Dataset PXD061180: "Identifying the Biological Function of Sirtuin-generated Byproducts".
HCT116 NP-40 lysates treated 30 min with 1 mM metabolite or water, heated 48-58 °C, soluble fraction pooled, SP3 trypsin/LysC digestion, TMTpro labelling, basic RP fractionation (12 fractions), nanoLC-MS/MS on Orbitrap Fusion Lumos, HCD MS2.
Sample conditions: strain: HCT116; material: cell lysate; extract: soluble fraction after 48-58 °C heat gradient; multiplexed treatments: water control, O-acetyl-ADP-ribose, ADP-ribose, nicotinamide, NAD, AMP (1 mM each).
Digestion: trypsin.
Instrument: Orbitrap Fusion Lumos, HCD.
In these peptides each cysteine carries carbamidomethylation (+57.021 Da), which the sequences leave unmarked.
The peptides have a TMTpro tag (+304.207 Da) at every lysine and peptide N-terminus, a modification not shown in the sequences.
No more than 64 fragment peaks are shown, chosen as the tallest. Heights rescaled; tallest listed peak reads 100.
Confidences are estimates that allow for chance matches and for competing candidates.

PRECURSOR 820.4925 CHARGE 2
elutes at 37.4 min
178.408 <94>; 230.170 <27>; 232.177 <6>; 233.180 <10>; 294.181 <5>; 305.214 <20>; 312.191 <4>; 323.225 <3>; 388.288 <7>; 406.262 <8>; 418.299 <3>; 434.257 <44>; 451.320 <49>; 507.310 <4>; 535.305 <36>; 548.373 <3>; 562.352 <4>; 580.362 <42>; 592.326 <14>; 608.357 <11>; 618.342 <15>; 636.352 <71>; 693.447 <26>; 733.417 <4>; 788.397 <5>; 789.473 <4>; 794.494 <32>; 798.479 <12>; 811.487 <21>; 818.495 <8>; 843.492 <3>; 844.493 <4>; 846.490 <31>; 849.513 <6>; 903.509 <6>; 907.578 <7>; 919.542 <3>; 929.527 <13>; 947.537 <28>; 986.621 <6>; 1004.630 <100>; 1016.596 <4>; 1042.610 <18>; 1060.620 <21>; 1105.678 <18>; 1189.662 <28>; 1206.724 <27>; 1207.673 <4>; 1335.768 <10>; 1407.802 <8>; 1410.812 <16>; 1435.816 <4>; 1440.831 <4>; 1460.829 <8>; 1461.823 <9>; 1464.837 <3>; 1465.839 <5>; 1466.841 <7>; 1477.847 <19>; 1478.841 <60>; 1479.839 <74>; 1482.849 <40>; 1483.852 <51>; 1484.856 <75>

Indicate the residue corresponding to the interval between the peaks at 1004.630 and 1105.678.
Gap: 101.048 | Match: threonine (T) | Residue mass: 101.048

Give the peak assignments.
ion	m/z
y1 +K	451.320
y2 +E	580.362
y3 +I	693.447
y4 +T	794.494
y5 +L	907.578
y6 +P	1004.630
y7 +T	1105.678
y8 +T	1206.724
b1 +E	434.257
b2 +T	535.305
b3 +T	636.352
b5 +PL	846.490
b6 +T	947.537
b7 +I	1060.620
b8 +E	1189.662
y2-H2O	562.352
y6-H2O	986.621
b3-H2O	618.342
b6-H2O	929.527
b7-H2O	1042.610
a1	406.262
a2	507.310
a3	608.357
a5	818.495
a6	919.542
precursor-H2O 2+	811.487
int(TPL-H2O)	294.181
int(TPL)	312.191
whole tag	305.214

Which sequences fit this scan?
ETTPLTIEK [0.99]

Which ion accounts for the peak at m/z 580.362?
The peak at m/z 580.362 belongs to y2, i.e. the last 2 residues (EK), charge 1+.

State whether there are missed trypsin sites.
Count: 0.

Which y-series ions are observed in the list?
y1, y2, y3, y4, y5, y6, y7 and y8.

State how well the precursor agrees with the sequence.
Expected m/z 820.4917; deviation +0.9 ppm.